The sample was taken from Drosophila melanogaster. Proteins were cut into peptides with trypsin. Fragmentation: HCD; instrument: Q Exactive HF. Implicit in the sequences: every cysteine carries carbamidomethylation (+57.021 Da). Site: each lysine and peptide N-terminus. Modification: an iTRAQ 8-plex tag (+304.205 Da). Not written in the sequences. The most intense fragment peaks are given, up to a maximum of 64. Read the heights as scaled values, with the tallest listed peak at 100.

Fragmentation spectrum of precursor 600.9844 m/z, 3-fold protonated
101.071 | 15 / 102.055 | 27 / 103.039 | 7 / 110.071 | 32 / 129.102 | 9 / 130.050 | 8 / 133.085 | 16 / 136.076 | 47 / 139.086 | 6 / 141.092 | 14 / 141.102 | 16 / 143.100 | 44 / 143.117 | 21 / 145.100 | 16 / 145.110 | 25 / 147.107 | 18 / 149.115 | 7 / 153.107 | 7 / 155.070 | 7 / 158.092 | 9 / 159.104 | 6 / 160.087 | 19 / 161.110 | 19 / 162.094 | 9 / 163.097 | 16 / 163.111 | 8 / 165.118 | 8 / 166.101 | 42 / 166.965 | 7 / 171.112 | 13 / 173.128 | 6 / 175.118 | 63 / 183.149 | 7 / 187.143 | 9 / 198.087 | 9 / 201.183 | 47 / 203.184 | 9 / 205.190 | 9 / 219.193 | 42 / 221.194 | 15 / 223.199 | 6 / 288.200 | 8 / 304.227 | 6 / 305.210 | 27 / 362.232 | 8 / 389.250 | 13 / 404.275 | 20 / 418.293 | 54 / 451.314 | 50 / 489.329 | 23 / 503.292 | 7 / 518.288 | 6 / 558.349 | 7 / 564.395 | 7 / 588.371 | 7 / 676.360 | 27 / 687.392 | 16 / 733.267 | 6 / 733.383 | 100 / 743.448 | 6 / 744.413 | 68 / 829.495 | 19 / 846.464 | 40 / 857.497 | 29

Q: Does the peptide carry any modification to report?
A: Yes. To be listed: phosphorylation on S3.

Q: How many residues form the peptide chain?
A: 14 residues.

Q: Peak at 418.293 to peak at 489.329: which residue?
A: The residue mass of alanine (A) is 71.037, which matches the gap of 71.036.

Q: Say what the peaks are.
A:
175.118	y1 +R
288.200	y2 +I
389.250	y3 +T
518.288	y4 +E
676.360	y6 +GT
733.383	y7 +G
846.464	y8 +I
418.293	b1 +L
489.329	b2 +A
158.092	y1-NH3
558.349	b3-H3PO4
687.392	b4-H3PO4
744.413	b5-H3PO4
857.497	b6-H3PO4
102.055	immonium E
305.210	intact tag

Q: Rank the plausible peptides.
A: LAS(ph)EGIIGGTETIR
Match probability: 99%

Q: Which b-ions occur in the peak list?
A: b1 and b2.

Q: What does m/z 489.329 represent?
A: m/z 489.329 represents b2, namely the first 2 residues (LA), charge 1+.

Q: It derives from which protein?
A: Protein odr-4 homolog (CG10616, Q9VTX8), residues 274 to 287 (not unique: other genes encoding it, 1).

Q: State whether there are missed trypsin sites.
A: Missed cleavages: none.